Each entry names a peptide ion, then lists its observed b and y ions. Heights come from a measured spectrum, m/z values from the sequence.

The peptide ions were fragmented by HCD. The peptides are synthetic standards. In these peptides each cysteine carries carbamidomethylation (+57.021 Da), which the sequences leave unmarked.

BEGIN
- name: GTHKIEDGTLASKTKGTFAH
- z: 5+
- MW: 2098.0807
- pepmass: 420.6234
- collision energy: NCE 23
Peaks
[156.08, 57.7%] (y1)
[159.08, 17.9%] (b2)
[227.11, 6.4%] (y2)
[238.12, 5.1%] (y4^2)
[269.16, 7.7%] (b5^2)
[296.14, 6.4%] (b3)
[313.82, 3.8%] (b9^3)
[326.18, 17.9%] (y9^3)
[333.68, 6.4%] (b6^2)
[349.86, 23.1%] (y10^3)
[374.18, 10.3%] (y3)
[381.20, 14.1%] (y7^2)
[387.55, 5.1%] (y11^3)
[391.20, 11.5%] (b7^2)
[404.21, 3.8%] (b12^3)
[419.71, 15.4%] (b8^2)
[424.23, 3.8%] (b4)
[440.24, 14.1%] (y13^3)
[445.25, 16.7%] (y8^2)
[470.23, 69.2%] (b9^2)
[478.58, 19.2%] (y14^3)
[488.76, 92.3%] (y9^2)
[521.60, 7.7%] (y15^3)
[524.28, 100.0%] (y10^2)
[526.77, 44.9%] (b10^2)
[532.25, 16.7%] (y5)
[537.31, 5.1%] (b5)
[562.29, 5.1%] (b11^2)
[580.82, 24.4%] (y11^2)
[659.86, 6.4%] (y13^2)
[660.35, 7.7%] (y6)
[761.39, 12.8%] (y7)
[939.45, 10.3%] (b9)
END

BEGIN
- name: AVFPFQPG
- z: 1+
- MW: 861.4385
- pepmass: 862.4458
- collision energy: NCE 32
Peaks
[171.11, 35.7%] (b2)
[173.09, 35.7%] (y2)
[301.15, 42.8%] (y3)
[318.18, 57.1%] (b3)
[415.23, 35.7%] (b4)
[545.27, 100.0%] (y5)
[562.30, 14.3%] (b5)
[690.36, 28.6%] (b6)
[692.34, 42.8%] (y6)
END

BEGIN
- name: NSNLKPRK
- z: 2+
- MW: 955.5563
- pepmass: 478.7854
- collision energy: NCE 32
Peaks
[147.11, 35.0%] (y1)
[202.08, 64.0%] (b2)
[303.21, 5.0%] (y2)
[316.13, 24.0%] (b3)
[321.23, 4.0%] (y5^2)
[378.25, 33.0%] (y6^2)
[400.27, 100.0%] (y3)
[405.73, 11.0%] (b7^2)
[421.76, 66.0%] (y7^2)
[429.21, 11.0%] (b4)
[528.36, 54.0%] (y4)
[641.45, 45.0%] (y5)
[755.49, 36.0%] (y6)
[842.52, 7.0%] (y7)
END

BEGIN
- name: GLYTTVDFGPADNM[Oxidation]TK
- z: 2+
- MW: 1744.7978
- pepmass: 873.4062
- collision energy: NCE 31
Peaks
[147.11, 4.0%] (y1)
[171.11, 11.0%] (b2)
[248.16, 4.0%] (y2)
[334.18, 23.0%] (b3)
[395.20, 3.0%] (y3)
[435.22, 14.0%] (b4)
[509.24, 23.0%] (y4)
[536.27, 6.0%] (b5)
[624.27, 12.0%] (y5)
[635.34, 3.0%] (b6)
[750.37, 3.0%] (b7)
[792.36, 60.0%] (y7)
[849.38, 100.0%] (y8)
[996.45, 55.0%] (y9)
[1111.47, 99.0%] (y10)
[1210.54, 39.0%] (y11)
[1311.59, 30.0%] (y12)
[1412.64, 16.0%] (y13)
END

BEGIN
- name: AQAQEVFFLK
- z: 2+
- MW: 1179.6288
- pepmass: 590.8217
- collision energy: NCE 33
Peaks
[147.11, 48.0%] (y1)
[200.10, 50.0%] (b2)
[260.20, 26.0%] (y2)
[271.14, 10.0%] (b3)
[407.27, 23.0%] (y3)
[491.27, 39.0%] (y8^2)
[554.33, 22.0%] (y4)
[653.40, 14.0%] (y5)
[782.44, 19.0%] (y6)
[910.50, 16.0%] (y7)
[981.54, 100.0%] (y8)
END

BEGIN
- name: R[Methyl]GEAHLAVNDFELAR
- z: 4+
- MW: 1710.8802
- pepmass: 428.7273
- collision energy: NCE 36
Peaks
[175.12, 37.0%] (y1)
[246.16, 24.0%] (y2)
[283.15, 100.0%] (b5^2)
[339.69, 71.0%] (b6^2)
[357.19, 28.0%] (b3)
[359.24, 53.0%] (y3)
[375.21, 82.0%] (b7^2)
[424.74, 11.0%] (b8^2)
[428.23, 33.0%] (b4)
[481.76, 8.0%] (b9^2)
[488.28, 53.0%] (y4)
[539.28, 19.0%] (b10^2)
[565.28, 63.0%] (b5)
[635.35, 5.0%] (y5)
[678.37, 10.0%] (b6)
[749.41, 7.0%] (b7)
END

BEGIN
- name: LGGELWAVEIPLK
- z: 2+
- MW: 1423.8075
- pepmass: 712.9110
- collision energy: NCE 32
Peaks
[147.11, 12.0%] (y1)
[171.11, 12.0%] (b2)
[228.13, 14.0%] (b3)
[260.20, 5.0%] (y2)
[357.18, 44.0%] (b4)
[357.25, 100.0%] (y3)
[385.24, 2.0%] (y7^2)
[470.26, 10.0%] (b5)
[470.33, 21.0%] (y4)
[478.28, 2.0%] (y8^2)
[599.38, 10.0%] (y5)
[656.34, 7.0%] (b6)
[698.44, 22.0%] (y6)
[727.38, 5.0%] (b7)
[769.48, 51.0%] (y7)
[826.45, 2.0%] (b8)
[955.56, 48.0%] (y8)
[1068.65, 15.0%] (y9)
[1197.69, 1.0%] (y10)
[1254.71, 3.0%] (y11)
[1311.73, 7.0%] (y12)
END

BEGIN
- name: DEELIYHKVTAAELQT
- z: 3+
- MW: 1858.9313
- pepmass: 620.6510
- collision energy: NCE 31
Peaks
[120.07, 83.0%] (y1)
[245.08, 88.0%] (b2)
[248.12, 12.0%] (y2)
[361.21, 1.0%] (y3)
[374.12, 100.0%] (b3)
[487.20, 63.0%] (b4)
[561.29, 2.0%] (y5)
[600.29, 16.0%] (b5)
[614.81, 5.0%] (b10^2)
[650.33, 6.0%] (b11^2)
[685.85, 13.0%] (b12^2)
[733.37, 2.0%] (y7)
[750.37, 53.0%] (b13^2)
[763.35, 4.0%] (b6)
[806.91, 29.0%] (b14^2)
[870.94, 5.0%] (b15^2)
[1028.50, 5.0%] (b8)
[1228.62, 3.0%] (b10)
[1299.66, 2.0%] (b11)
[1370.70, 3.0%] (b12)
[1499.74, 4.0%] (b13)
END

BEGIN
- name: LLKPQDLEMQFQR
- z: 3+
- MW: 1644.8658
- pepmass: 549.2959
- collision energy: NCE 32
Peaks
[175.12, 29.0%] (y1)
[225.63, 3.0%] (y3^2)
[227.18, 20.0%] (b2)
[289.66, 2.0%] (y4^2)
[303.18, 19.0%] (y2)
[348.21, 15.0%] (b6^2)
[355.18, 4.0%] (y5^2)
[355.27, 3.0%] (b3)
[404.75, 3.0%] (b7^2)
[450.25, 68.0%] (y3)
[578.30, 84.0%] (y4)
[580.38, 3.0%] (b5)
[646.31, 32.0%] (y10^2)
[695.41, 44.0%] (b6)
[709.35, 100.0%] (y5)
[710.36, 72.0%] (y11^2)
[766.90, 7.0%] (y12^2)
[808.49, 12.0%] (b7)
[838.39, 59.0%] (y6)
[937.54, 25.0%] (b8)
[951.47, 8.0%] (y7)
[1066.50, 9.0%] (y8)
[1068.58, 3.0%] (b9)
[1194.56, 5.0%] (y9)
[1291.61, 11.0%] (y10)
END

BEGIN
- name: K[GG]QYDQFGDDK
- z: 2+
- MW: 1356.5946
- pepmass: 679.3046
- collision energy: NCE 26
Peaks
[147.11, 9.0%] (y1)
[262.14, 28.0%] (y2)
[371.20, 31.0%] (b2)
[377.17, 4.0%] (y3)
[434.19, 23.0%] (y4)
[534.27, 17.0%] (b3)
[581.26, 17.0%] (y5)
[649.29, 14.0%] (b4)
[709.32, 18.0%] (y6)
[777.35, 9.0%] (b5)
[824.34, 26.0%] (y7)
[924.42, 15.0%] (b6)
[981.44, 3.0%] (b7)
[987.41, 100.0%] (y8)
[1096.47, 16.0%] (b8)
[1115.46, 18.0%] (y9)
[1211.50, 8.0%] (b9)
END

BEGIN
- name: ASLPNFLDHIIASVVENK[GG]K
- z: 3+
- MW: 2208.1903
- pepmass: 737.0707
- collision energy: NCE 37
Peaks
[147.11, 17.0%] (y1)
[159.08, 38.0%] (b2)
[389.25, 61.0%] (y2)
[503.29, 60.0%] (y3)
[554.79, 14.0%] (b10^2)
[632.34, 78.0%] (y4)
[731.40, 100.0%] (y5)
[830.47, 23.0%] (y6)
[863.98, 10.0%] (y14^2)
[917.51, 54.0%] (y7)
[921.00, 17.0%] (y15^2)
[969.53, 73.0%] (y16^2)
[988.54, 87.0%] (y8)
[995.49, 11.0%] (b9)
[1101.63, 70.0%] (y9)
[1108.58, 20.0%] (b10)
[1214.71, 20.0%] (y10)
[1351.77, 15.0%] (y11)
END

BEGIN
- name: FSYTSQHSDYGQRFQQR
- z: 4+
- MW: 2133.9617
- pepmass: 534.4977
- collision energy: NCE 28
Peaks
[235.11, 28.0%] (b2)
[474.56, 5.0%] (y11^3)
[541.78, 47.0%] (y8^2)
[546.26, 26.0%] (y13^3)
[579.94, 51.0%] (y14^3)
[599.29, 4.0%] (y9^2)
[634.29, 100.0%] (y15^3)
[642.81, 38.0%] (y10^2)
[663.31, 85.0%] (y16^3)
[711.34, 42.0%] (y11^2)
[775.37, 6.0%] (y12^2)
[818.88, 37.0%] (y13^2)
[869.41, 22.0%] (y14^2)
END

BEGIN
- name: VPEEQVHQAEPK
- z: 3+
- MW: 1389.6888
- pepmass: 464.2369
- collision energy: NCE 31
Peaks
[147.11, 13.8%] (y1)
[197.13, 5.2%] (b2)
[244.17, 100.0%] (y2)
[355.19, 10.3%] (y6^2)
[444.25, 8.6%] (y4)
[468.75, 1.7%] (y8^2)
[509.75, 1.7%] (b9^2)
[533.27, 17.2%] (y9^2)
[572.30, 17.2%] (y5)
[574.27, 1.7%] (b10^2)
[583.27, 12.1%] (b5)
[597.79, 32.7%] (y10^2)
[646.32, 77.6%] (y11^2)
[709.36, 25.9%] (y6)
[808.43, 12.1%] (y7)
[936.49, 6.9%] (y8)
[1065.53, 10.3%] (y9)
END